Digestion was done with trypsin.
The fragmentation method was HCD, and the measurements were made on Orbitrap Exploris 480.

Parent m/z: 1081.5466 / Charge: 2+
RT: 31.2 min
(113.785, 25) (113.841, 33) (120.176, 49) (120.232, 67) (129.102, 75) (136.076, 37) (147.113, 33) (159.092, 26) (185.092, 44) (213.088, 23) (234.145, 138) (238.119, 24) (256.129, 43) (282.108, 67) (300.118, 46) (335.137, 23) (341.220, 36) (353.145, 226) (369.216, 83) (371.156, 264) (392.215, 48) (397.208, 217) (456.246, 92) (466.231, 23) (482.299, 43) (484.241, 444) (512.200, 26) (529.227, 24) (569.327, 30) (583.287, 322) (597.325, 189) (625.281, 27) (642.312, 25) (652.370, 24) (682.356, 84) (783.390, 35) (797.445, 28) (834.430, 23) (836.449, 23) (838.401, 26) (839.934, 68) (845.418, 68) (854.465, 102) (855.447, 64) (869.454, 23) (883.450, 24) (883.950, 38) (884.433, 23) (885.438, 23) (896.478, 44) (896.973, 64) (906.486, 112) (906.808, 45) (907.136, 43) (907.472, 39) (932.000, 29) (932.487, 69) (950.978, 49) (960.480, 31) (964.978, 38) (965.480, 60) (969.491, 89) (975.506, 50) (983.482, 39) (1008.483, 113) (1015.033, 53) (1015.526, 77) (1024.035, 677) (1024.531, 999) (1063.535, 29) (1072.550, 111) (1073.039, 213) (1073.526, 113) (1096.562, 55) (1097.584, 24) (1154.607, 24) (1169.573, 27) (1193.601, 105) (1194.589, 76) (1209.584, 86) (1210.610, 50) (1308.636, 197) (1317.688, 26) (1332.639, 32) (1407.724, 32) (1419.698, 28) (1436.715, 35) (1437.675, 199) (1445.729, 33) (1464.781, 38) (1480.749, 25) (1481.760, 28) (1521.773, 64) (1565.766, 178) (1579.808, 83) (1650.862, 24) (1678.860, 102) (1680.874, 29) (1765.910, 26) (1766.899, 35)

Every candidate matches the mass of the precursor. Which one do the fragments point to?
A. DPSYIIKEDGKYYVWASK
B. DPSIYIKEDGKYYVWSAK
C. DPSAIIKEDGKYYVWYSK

Answer: C

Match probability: 99%
Peaks accounted for: 129.102 y(1)-H2O, 136.076 immonium Y, 147.113 y(1), 159.092 immonium W, 185.092 a(2), 213.088 b(2), 234.145 y(2), 238.119 int(PSA-H2O), 256.129 int(PSA), 282.108 b(3)-H2O, 300.118 b(3), 353.145 b(4)-H2O, 369.216 int(PSAI), 371.156 b(4), 397.208 y(3), 456.246 a(5), 466.231 b(5)-H2O, 482.299 int(PSAII), 484.241 b(5), 569.327 a(6), 583.287 y(4), 597.325 b(6), 682.356 y(5), 783.390 y(12)++, 836.449 b(8)-H2O, 839.934 y(13)++, 845.418 y(6), 854.465 b(8), 883.450 b(15)++, 883.950 b(15)++ iso1, 896.478 y(14)++, 896.973 y(14)++ iso1, 932.000 y(15)++, 964.978 b(16)++, 965.480 b(16)++ iso1, 969.491 b(9), 975.506 y(16)++, 1008.483 y(7), 1015.033 y(17)-H2O++, 1015.526 y(17)-NH3++, 1024.035 y(17)++, 1024.531 y(17)++ iso1, 1072.550 prec-H2O++, 1073.039 prec-NH3++, 1154.607 b(11), 1193.601 y(9), 1308.636 y(10), 1317.688 b(12), 1437.675 y(11), 1480.749 b(13), 1481.760 b(13) iso1, 1565.766 y(12), 1579.808 b(14), 1678.860 y(13)
Further peaks fit a co-eluting peptide: LGEDNINVVEGNEQFISASK (2+), giving 392.215 y(4), 529.227 b(5), 642.312 b(6), 652.370 y(6), 1209.584 y(11), 1407.724 y(13)